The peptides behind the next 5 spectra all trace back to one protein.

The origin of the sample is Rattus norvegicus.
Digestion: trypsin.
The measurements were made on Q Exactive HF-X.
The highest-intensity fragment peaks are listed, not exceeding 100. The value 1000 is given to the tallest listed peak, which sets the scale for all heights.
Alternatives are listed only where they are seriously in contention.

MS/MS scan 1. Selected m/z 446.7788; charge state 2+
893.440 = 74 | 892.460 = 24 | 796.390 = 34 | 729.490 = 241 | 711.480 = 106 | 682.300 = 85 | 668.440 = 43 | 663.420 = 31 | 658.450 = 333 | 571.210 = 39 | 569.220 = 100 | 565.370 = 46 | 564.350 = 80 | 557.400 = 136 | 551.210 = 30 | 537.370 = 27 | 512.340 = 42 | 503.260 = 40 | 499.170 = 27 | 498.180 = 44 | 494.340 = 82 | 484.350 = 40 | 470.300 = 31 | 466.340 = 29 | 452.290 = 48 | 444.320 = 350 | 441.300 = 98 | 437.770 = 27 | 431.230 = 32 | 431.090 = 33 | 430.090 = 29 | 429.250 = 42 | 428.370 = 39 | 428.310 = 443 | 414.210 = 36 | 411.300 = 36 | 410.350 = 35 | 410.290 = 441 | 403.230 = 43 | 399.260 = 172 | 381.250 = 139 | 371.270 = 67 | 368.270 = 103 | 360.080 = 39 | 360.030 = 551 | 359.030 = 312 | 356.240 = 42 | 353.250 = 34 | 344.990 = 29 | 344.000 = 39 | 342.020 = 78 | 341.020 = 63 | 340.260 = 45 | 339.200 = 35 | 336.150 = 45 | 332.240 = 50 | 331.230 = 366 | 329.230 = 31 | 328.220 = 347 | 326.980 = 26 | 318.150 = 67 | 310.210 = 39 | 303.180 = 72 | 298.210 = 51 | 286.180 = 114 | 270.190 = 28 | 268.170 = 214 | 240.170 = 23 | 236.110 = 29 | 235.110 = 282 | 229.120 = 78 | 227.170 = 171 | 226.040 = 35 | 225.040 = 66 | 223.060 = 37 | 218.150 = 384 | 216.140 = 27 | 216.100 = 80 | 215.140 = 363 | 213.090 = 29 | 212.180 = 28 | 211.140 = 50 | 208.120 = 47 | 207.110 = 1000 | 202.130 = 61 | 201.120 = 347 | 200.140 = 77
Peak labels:
218.150: y2
331.230: y3
444.320: y4
557.400: y5
658.450: y6
729.490: y7
235.110: b2
336.150: b3
200.140: y2-H2O
201.120: y2-NH3
711.480: y7-H2O
356.240: y7-H2O++
318.150: b3-H2O
431.230: b4-H2O
207.110: a2
437.770: p-H2O++
298.210: internal-ILA
340.260: internal-IIL
399.260: internal-ATII
411.300: internal-IILA
Best candidate: YATIILAK - 99%

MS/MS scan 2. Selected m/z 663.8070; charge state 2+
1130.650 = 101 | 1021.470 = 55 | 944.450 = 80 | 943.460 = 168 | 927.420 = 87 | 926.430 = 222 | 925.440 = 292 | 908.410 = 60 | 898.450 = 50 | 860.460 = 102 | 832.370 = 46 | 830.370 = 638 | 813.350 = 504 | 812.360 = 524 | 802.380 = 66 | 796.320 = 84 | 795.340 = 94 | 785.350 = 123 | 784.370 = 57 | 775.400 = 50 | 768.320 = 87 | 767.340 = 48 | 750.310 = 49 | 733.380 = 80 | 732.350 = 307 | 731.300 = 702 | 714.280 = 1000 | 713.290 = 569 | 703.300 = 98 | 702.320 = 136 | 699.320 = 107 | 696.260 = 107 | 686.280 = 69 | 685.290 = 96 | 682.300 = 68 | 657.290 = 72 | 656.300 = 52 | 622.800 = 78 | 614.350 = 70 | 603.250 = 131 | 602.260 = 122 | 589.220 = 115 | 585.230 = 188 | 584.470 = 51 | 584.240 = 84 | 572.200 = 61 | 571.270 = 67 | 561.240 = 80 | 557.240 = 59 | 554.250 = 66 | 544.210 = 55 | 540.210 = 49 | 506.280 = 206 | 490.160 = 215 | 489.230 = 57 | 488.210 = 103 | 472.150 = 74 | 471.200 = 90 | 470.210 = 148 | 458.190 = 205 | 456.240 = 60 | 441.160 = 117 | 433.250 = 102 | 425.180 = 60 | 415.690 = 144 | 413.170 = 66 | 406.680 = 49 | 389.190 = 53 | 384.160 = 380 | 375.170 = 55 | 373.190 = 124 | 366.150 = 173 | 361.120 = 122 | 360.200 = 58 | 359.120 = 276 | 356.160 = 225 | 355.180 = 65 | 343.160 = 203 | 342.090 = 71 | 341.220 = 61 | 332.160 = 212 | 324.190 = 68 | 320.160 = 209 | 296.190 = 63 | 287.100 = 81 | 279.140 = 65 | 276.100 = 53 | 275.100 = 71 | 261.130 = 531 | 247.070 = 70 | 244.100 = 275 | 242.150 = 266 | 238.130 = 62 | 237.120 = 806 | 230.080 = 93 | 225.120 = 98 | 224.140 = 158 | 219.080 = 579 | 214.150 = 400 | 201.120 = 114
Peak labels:
237.120: y2
384.160: y3
242.150: b2
373.190: b3
488.210: b4
602.260: b5
731.300: b6
830.370: b7
943.460: b8
320.160: y3-CH4SO
366.150: y3-H2O
775.400: y7-CH4SO
1021.470: y9-CH4SO
224.140: b2-H2O
225.120: b2-NH3
355.180: b3-H2O
356.160: b3-NH3
470.210: b4-H2O
584.240: b5-H2O
585.230: b5-NH3
713.290: b6-H2O
714.280: b6-NH3
812.360: b7-H2O
813.350: b7-NH3
925.440: b8-H2O
926.430: b8-NH3
802.380: a7
219.080: internal-M[+15.9949]A
343.160: internal-NEV
359.120: internal-DNE
361.120: internal-MDN
458.190: internal-DNEV
490.160: internal-MDNE
Best candidate: QLMDNEVLM[+15.9949]AF - 99%

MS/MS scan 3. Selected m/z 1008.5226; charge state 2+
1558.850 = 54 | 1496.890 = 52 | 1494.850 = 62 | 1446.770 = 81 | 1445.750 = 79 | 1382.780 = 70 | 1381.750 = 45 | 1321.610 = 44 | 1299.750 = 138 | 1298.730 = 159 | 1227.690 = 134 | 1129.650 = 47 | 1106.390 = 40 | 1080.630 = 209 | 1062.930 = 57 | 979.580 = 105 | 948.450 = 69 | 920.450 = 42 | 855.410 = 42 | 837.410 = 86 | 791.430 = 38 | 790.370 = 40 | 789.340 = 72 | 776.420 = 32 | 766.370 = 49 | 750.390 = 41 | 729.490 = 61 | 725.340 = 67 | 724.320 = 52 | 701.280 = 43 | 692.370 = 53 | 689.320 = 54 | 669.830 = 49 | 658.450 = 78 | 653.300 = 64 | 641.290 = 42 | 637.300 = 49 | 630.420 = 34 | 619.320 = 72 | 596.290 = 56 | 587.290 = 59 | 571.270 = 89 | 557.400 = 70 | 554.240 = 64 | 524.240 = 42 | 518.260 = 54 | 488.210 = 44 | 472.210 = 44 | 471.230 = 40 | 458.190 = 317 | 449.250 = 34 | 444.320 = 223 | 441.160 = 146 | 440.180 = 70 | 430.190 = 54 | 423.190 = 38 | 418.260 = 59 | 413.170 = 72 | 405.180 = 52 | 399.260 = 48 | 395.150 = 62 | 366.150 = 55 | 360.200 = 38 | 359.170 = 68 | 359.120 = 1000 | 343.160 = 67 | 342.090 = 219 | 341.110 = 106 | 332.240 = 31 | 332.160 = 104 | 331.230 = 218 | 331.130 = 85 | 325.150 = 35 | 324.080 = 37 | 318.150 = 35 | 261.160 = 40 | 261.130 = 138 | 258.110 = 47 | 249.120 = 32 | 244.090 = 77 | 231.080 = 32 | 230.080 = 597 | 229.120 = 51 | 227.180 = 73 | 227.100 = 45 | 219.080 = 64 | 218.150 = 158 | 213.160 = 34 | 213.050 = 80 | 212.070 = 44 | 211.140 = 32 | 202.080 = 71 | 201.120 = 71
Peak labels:
218.150: y2
331.230: y3
444.320: y4
557.400: y5
658.450: y6
729.490: y7
979.580: y9
1080.630: y10
1227.690: y11
1298.730: y12
1445.750: y13
1558.850: y14
230.080: b2
359.120: b3
458.190: b4
571.270: b5
789.340: b7
201.120: y2-NH3
1494.850: y14-CH4SO
212.070: b2-H2O
213.050: b2-NH3
341.110: b3-H2O
342.090: b3-NH3
440.180: b4-H2O
441.160: b4-NH3
554.240: b5-NH3
701.280: b6-NH3
725.340: b7-CH4SO
202.080: a2
331.130: a3
430.190: a4
213.160: internal-VL
219.080: internal-M[+15.9949]A
229.120: internal-EV
244.090: internal-NE
325.150: internal-NEV-H2O
343.160: internal-NEV
366.150: internal-M[+15.9949]AF
399.260: internal-ATII
Best candidate: DNEVLM[+15.9949]AFTSYATIILAK - 98%

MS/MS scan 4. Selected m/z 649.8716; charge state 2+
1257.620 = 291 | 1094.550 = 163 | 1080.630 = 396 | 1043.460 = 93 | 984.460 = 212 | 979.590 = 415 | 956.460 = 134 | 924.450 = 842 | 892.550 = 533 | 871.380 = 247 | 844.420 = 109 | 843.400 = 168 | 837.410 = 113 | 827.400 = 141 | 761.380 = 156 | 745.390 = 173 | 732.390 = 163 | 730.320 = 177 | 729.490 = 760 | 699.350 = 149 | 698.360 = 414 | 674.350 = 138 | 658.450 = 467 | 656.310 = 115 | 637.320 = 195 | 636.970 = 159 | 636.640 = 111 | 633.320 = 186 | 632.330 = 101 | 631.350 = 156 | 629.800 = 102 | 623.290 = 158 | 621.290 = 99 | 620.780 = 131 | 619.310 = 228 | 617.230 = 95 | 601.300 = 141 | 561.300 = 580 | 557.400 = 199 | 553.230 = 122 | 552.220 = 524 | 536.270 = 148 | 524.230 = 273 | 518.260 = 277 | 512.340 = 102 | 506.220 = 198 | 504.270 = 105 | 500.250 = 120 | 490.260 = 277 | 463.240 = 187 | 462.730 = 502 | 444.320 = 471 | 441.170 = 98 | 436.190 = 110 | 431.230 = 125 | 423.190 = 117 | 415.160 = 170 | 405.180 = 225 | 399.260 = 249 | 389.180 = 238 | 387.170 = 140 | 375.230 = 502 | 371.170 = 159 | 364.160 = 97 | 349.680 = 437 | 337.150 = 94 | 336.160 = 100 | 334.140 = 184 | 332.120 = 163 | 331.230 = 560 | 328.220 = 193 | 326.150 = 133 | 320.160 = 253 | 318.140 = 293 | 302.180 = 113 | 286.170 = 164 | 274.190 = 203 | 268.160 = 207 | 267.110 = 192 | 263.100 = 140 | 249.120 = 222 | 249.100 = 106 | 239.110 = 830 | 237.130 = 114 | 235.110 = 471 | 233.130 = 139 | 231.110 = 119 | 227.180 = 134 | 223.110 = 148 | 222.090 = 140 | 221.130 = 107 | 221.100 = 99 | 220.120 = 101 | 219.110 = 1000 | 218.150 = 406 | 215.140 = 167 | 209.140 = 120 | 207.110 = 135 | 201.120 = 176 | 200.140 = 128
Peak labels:
218.150: y2
331.230: y3
444.320: y4
557.400: y5
658.450: y6
729.490: y7
892.550: y8
979.590: y9
1080.630: y10
219.110: b2
320.160: b3
200.140: y2-H2O
201.120: y2-NH3
389.180: b4-H2O
623.290: b6-H2O
837.410: b8-H2O
399.260: internal-ATII
423.190: internal-TSYA
Best candidate: AFTSYATIILAK - 99%

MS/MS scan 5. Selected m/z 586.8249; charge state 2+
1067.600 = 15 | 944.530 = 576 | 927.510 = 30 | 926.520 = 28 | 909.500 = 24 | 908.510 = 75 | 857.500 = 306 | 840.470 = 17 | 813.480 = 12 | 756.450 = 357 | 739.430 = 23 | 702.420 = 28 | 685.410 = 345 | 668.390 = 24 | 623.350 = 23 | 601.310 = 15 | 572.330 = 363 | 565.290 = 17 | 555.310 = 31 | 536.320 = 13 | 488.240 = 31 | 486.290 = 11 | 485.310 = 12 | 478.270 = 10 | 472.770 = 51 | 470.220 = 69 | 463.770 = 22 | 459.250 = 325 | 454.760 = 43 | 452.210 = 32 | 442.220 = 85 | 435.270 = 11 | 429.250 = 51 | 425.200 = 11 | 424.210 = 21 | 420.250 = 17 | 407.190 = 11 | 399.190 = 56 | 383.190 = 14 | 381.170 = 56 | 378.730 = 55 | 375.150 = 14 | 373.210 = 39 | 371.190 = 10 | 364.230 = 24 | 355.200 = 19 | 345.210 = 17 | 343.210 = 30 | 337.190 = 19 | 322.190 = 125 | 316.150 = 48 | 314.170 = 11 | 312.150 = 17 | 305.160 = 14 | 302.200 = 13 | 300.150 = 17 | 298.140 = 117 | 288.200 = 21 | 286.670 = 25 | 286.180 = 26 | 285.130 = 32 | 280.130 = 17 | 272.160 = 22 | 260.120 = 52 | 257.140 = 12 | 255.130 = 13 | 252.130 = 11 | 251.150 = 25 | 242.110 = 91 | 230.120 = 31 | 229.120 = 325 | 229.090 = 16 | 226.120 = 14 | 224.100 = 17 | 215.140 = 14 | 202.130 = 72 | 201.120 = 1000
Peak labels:
322.190: y2
459.250: y3
572.330: y4
685.410: y5
343.210: y5++
756.450: y6
378.730: y6++
857.500: y7
429.250: y7++
944.530: y8
472.770: y8++
229.120: b2
316.150: b3
488.240: b5
601.310: b6
305.160: y2-NH3
442.220: y3-NH3
555.310: y4-NH3
668.390: y5-NH3
739.430: y6-NH3
840.470: y7-NH3
420.250: y7-H2O++
926.520: y8-H2O
927.510: y8-NH3
463.770: y8-H2O++
298.140: b3-H2O
399.190: b4-H2O
470.220: b5-H2O
201.120: a2
251.150: internal-IH
373.210: internal-LSTA
435.270: internal-ALIH
Best candidate: DLSTALIHFR - 99%

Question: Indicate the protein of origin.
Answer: Microsomal glutathione S-transferase 1 (Mgst1, P08011).

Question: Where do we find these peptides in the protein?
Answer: QLMDNEVLMAF (6-16), DNEVLMAFTSYATIILAK (9-26), AFTSYATIILAK (15-26), YATIILAK (19-26), DLSTALIHFR (99-108).

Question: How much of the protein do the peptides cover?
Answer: Of the 155 residues in the protein, the peptides cover 31, or 20%.